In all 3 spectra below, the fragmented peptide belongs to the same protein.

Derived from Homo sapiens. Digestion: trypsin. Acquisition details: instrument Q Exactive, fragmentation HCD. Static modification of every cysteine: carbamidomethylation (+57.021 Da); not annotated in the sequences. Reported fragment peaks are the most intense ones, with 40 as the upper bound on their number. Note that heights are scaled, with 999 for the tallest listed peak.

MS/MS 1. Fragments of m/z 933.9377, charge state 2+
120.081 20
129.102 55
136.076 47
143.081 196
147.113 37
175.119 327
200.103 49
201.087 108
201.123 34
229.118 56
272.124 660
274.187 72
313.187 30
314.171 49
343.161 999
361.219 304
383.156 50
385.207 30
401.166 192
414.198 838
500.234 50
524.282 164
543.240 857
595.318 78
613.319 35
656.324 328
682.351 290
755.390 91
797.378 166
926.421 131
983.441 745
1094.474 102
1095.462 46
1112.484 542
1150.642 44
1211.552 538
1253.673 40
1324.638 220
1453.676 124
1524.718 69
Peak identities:
| m/z | ion |
|---|---|
| 175.119 | y1 +R |
| 274.187 | y2 +V |
| 361.219 | y3 +S |
| 524.282 | y4 +Y |
| 595.318 | y5 +A |
| 682.351 | y6 +S |
| 797.378 | y7 +D |
| 926.421 | y8 +E |
| 983.441 | y9 +G |
| 1112.484 | y10 +E |
| 1211.552 | y11 +V |
| 1324.638 | y12 +I |
| 1453.676 | y13 +E |
| 1524.718 | y14 +A |
| 143.081 | b1 +(carb)-V |
| 272.124 | b2 +E |
| 343.161 | b3 +A |
| 414.198 | b4 +A |
| 543.240 | b5 +E |
| 656.324 | b6 +I |
| 755.390 | b7 +V |
| 1094.474 | y10-H2O |
| 1095.462 | y10-NH3 |
| 201.087 | internal-EA |
| 201.123 | internal-VE-CO |
| 229.118 | internal-VE |
| 314.171 | internal-AEI |
| 385.207 | internal-AAEI |
| 401.166 | internal-EAAE |
| 136.076 | Imm-Y |
ID: (carb)-VEAAEIVEGEDSAYSVR
Estimated probability: 90%
Other contenders: none found

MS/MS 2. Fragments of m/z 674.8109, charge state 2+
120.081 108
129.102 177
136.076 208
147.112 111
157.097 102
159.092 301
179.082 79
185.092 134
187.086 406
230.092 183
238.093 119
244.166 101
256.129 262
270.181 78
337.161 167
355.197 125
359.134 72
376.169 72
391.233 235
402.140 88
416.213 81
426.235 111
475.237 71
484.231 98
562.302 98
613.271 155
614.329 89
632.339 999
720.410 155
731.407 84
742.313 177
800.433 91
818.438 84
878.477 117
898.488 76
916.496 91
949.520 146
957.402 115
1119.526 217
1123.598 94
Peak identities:
| m/z | ion |
|---|---|
| 147.112 | y1 +K |
| 391.233 | y3 +PF |
| 632.339 | y6 +PGS |
| 731.407 | y7 +V |
| 818.438 | y8 +S |
| 1119.526 | y11 +GDE |
| 230.092 | b1 +(carb)-W |
| 402.140 | b3 +GD |
| 129.102 | y1-H2O |
| 614.329 | y6-H2O |
| 800.433 | y8-H2O |
| 157.097 | internal-SP-CO |
| 185.092 | internal-SP |
| 120.081 | Imm-F |
| 159.092 | Imm-W |
ID: (carb)-WGDESVPGSPFK
Estimated probability: 90%
Other contenders: none found

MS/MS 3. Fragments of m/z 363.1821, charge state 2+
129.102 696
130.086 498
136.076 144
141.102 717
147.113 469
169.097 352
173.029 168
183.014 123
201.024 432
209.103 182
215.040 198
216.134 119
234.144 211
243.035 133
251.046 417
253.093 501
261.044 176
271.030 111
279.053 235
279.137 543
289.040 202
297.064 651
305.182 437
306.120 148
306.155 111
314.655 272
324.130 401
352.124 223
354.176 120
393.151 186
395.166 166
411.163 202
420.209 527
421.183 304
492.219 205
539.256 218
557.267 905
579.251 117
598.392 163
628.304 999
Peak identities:
| m/z | ion |
|---|---|
| 147.113 | y1 +K |
| 234.144 | y2 +S |
| 305.182 | y3 +A |
| 420.209 | y4 +D |
| 557.267 | y5 +H |
| 279.137 | y5 2+ |
| 628.304 | y6 +A |
| 314.655 | y6 2+ |
| 169.097 | b2 +PA |
| 306.155 | b3 +H |
| 421.183 | b4 +D |
| 492.219 | b5 +A |
| 579.251 | b6 +S |
| 129.102 | y1-H2O |
| 130.086 | y1-NH3 |
| 216.134 | y2-H2O |
| 539.256 | y5-H2O |
| 141.102 | a2 |
| 354.176 | p-H2O 2+ |
| 209.103 | internal-AH |
| 253.093 | internal-HD |
| 324.130 | internal-AHD |
| 395.166 | internal-AHDA |
| 411.163 | internal-HDAS |
ID: PAHDASK
Estimated probability: 99%
Other contenders: none found

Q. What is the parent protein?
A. Filamin-C (FLNC, Q14315).